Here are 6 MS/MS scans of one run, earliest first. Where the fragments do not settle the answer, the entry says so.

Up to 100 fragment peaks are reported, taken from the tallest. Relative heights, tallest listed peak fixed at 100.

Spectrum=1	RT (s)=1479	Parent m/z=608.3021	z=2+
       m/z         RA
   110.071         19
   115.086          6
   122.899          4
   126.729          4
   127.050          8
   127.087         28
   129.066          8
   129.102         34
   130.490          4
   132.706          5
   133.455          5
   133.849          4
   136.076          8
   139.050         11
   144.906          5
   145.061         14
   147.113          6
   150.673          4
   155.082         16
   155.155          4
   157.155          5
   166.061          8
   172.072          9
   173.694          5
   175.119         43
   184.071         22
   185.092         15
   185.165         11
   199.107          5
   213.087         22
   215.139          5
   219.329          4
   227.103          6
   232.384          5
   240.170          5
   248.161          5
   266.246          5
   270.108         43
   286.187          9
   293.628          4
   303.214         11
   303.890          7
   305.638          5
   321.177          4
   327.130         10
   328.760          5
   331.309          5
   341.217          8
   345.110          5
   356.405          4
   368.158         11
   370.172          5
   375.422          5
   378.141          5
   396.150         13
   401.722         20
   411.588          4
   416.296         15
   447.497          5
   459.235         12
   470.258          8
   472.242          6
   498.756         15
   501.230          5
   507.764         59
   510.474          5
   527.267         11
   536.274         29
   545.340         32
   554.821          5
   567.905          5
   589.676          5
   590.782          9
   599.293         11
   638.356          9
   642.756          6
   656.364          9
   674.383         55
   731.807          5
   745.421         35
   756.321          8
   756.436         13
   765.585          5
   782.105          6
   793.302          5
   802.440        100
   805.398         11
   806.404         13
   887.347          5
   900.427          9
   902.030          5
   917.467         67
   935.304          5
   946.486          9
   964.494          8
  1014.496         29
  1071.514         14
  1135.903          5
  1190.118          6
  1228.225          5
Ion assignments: 802.440 = y7 | 917.467 = y8 | 507.764 = y9²⁺ | 674.383 = y5 | 270.108 = internal GPD | 175.119 = y1 | 745.421 = y6 | 545.340 = y4 | 536.274 = y10²⁺ | 127.087 = internal GP-CO | 213.087 = internal PD | 184.071 = b3-H2O | 401.722 = y7²⁺ | 155.082 = internal GP | 416.296 = y3 | 498.756 = y9-H2O²⁺ | 185.092 = internal PD-CO | 145.061 = b2 | 396.150 = b5-H2O | 459.235 = y8²⁺ | 303.214 = y2 | 527.267 = y10-H2O²⁺ | 599.293 = parent-H2O²⁺ | 327.130 = internal GPDG | 286.187 = y2-NH3 | 127.050 = b2-H2O | 129.066 = internal GA
What it could be:
1. GSGPDGAEEIKR (0.99)
Intensity explained: 58% | Source protein: Ribosomal protein S6 kinase alpha-1 (RPS6KA1, Q15418) | Observed mass: 1214.590 Da | Residues whose order the peaks leave open: G1-S2

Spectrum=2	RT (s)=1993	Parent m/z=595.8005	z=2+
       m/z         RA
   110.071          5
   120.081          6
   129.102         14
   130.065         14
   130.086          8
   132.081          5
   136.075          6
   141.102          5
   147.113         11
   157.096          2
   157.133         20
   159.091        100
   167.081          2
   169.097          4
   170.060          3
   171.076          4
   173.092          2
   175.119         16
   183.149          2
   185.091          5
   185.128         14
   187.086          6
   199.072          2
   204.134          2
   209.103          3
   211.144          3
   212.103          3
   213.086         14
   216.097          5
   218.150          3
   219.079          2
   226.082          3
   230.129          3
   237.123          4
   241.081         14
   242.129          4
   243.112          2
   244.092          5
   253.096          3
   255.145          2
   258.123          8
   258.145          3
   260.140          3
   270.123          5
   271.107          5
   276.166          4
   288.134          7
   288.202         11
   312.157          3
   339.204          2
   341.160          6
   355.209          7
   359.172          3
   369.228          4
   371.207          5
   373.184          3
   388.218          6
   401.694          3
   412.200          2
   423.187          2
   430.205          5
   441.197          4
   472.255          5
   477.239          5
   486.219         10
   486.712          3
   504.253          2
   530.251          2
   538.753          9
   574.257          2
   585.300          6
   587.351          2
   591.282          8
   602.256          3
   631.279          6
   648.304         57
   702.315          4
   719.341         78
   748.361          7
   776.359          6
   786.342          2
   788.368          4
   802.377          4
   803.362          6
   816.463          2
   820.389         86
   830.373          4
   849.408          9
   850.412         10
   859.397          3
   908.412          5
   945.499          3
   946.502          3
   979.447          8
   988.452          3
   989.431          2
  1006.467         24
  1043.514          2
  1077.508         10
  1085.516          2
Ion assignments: 159.091 = imm W | 820.389 = y8 | 719.341 = y7 | 648.304 = y6 | 1006.467 = y9 | 157.133 = a2 | 175.119 = y1 | 185.128 = b2 | 1077.508 = y10 | 258.123 = internal AW | 591.282 = y5 | 288.134 = internal WT | 631.279 = y6-NH3 | 341.160 = internal AWT-H2O | 803.362 = y8-NH3 | 472.255 = b4 | 371.207 = b3 | 477.239 = y4 | 216.097 = internal NT | 430.205 = internal AWTA | 270.123 = internal WT-H2O | 702.315 = y7-NH3 | 276.166 = y2 | 802.377 = y8-H2O | 260.140 = internal WT-CO | 373.184 = y3-NH3 | 988.452 = y9-H2O | 230.129 = internal AW-CO | 401.694 = y8-H2O²⁺ | 359.172 = internal AWT | 574.257 = y5-NH3 | 530.251 = y10-H2O²⁺ | 173.092 = internal TA
What it could be:
1. LAWTAGNSNTR (0.99)
Intensity explained: 61% | Source protein: Non-selective voltage-gated ion channel VDAC1 (VDAC1, P21796) | Observed mass: 1189.586 Da | Residues whose order the peaks leave open: S8-N9

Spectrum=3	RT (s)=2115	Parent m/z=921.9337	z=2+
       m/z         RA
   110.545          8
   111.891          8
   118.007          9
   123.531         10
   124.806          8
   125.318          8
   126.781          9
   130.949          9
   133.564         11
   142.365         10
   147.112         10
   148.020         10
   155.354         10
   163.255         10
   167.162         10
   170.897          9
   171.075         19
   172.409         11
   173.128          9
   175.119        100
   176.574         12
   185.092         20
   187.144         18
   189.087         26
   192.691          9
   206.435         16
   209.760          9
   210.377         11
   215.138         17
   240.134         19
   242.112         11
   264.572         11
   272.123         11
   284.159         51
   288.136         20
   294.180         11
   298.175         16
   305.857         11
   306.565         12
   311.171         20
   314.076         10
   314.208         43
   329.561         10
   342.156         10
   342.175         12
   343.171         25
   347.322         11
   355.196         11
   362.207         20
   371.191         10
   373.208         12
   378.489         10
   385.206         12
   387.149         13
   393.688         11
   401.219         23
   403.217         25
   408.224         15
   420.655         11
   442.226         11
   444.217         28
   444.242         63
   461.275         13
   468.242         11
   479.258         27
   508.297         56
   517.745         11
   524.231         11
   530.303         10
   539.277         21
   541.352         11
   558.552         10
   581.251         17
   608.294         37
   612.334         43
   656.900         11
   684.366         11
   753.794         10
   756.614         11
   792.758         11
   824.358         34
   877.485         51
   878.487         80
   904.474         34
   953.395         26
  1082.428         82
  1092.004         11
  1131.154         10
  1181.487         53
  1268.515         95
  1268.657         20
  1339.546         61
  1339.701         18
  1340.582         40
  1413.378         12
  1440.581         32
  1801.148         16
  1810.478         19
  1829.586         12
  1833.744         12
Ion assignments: 175.119 = y1 | 284.159 = b3-H2O | 608.294 = y6 | 189.087 = b2 | 403.217 = b4 | 171.075 = b2-H2O | 385.206 = b4-H2O
What it could be:
1. STLTTASVEESESTSSAR (0.90)
Intensity explained: 13% | Source protein: Lipopolysaccharide-responsive and beige-like anchor protein (LRBA, P50851) | Observed mass: 1841.853 Da | Residues whose order the peaks leave open: S1-T2, L3-T4, T5-E12, S13-A17

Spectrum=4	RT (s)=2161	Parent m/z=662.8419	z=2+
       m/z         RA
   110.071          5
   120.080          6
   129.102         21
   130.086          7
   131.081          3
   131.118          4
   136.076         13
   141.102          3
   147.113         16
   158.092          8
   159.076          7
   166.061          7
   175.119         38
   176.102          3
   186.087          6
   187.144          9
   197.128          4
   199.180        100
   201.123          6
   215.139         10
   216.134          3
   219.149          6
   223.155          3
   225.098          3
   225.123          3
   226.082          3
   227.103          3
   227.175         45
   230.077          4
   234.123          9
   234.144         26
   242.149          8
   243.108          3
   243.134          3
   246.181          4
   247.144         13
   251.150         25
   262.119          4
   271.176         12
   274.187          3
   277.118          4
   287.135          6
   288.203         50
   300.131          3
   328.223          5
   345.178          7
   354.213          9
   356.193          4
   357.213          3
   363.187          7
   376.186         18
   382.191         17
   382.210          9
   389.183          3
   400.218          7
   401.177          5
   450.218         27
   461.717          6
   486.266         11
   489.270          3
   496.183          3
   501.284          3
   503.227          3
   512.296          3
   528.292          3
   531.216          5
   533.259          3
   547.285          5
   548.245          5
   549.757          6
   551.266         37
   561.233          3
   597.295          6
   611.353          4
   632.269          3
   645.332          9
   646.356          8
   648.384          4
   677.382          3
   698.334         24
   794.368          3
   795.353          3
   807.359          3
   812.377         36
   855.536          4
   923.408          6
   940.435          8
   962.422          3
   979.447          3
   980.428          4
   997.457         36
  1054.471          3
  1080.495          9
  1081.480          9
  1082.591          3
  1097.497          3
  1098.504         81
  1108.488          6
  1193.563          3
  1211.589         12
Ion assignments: 199.180 = a2 | 1098.504 = y10 | 227.175 = b2 | 551.266 = y5 | 997.457 = y9 | 812.377 = y7 | 450.218 = y4 | 234.144 = y2 | 698.334 = y6 | 129.102 = y1-H2O | 147.113 = y1 | 1211.589 = y11 | 215.139 = internal LT | 1080.495 = y10-H2O | 234.123 = internal NF-CO | 1081.480 = y10-NH3 | 187.144 = internal LT-CO | 940.435 = y8 | 158.092 = internal GQ-CO | 130.086 = y1-NH3 | 345.178 = y3-H2O | 363.187 = y3 | 159.076 = internal TG | 400.218 = internal LTGQ | 923.408 = y8-NH3 | 287.135 = internal TGQ | 597.295 = y11-H2O²⁺ | 461.717 = y8-H2O²⁺ | 120.080 = imm F | 186.087 = internal GQ | 549.757 = y10²⁺ | 401.177 = internal TGQN | 328.223 = b3 | 980.428 = y9-NH3 | 197.128 = internal LT-H2O | 262.119 = internal NF | 216.134 = y2-H2O | 243.108 = internal QN | 795.353 = y7-NH3 | 131.081 = internal TG-CO | 533.259 = y5-H2O | 300.131 = internal GQN | 979.447 = y9-H2O | 794.368 = y7-H2O
What it could be:
1. ILTGQNFTSESK (0.99)
Intensity explained: 62% | Source protein: Nuclear factor of activated T-cells, cytoplasmic 2 (NFATC2, Q13469) | Observed mass: 1323.669 Da | Residues whose order the peaks leave open: none

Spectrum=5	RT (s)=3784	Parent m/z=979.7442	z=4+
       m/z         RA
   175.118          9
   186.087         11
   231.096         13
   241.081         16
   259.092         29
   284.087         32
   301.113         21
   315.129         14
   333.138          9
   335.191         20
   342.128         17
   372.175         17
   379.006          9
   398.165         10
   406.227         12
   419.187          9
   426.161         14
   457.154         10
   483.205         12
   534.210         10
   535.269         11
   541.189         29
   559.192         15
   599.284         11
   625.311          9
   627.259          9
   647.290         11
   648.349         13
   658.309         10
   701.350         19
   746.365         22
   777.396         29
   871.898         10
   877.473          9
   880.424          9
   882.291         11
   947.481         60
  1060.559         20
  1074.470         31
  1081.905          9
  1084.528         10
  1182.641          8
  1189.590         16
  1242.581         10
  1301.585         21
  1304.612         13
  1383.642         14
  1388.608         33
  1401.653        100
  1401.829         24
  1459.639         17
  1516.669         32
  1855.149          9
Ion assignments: 777.396 = y7 | 335.191 = y3 | 701.350 = b13²⁺ | 648.349 = y6 | 406.227 = y4 | 535.269 = y5
What it could be:
1. DTGGNKSVLMERLKKAVKEEGQDPDEIGIELEATSK at M+1 (0.25)
2. DTGGN[Deamidated]KSVLMERLKKAVKEEGQDPDEIGIELEATSK (0.25)
3. DTGGNKSVLMERLKKAVKEEGQ[Deamidated]DPDEIGIELEATSK (0.10)
Observed mass: 3914.948 Da (M+1 peak)

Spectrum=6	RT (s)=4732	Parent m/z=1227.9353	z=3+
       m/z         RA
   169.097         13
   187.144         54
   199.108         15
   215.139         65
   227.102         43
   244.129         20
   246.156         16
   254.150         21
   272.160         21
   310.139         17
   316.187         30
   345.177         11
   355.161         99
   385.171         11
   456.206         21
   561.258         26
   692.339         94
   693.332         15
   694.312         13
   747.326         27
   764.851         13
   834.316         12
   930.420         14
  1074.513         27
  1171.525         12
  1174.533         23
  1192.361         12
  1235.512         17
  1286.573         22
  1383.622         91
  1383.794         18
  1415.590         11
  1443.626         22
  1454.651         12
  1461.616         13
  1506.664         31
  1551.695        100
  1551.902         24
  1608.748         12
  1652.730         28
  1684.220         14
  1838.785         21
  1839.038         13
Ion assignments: 355.161 = internal PEQ | 692.339 = y13²⁺ | 215.139 = b2 | 187.144 = a2 | 316.187 = b3 | 747.326 = y7 | 561.258 = y5 | 254.150 = internal TLG-H2O | 456.206 = internal TPEQ | 272.160 = internal TLG | 310.139 = internal PPD | 246.156 = y2
What it could be:
1. TLTPEQPGGPQQEVHMLWTPAPPDLTLGEGEEAR (0.60)
Observed mass: 3680.784 Da

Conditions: Sample from Homo sapiens. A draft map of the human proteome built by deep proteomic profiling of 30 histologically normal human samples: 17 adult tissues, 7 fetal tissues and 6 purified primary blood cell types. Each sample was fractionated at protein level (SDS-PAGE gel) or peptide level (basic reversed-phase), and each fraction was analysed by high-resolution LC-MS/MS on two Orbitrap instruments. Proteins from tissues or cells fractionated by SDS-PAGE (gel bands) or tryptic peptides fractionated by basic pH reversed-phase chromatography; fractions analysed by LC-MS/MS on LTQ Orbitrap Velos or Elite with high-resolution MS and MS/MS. Conditions of this sample: clinical group: histologically normal; time: adult; material: CD8+ T cells; extract: basic reversed-phase peptide fractionation; method: basic reversed-phase fractionation, LTQ Orbitrap Elite; fraction: 16. Fragmentation | HCD.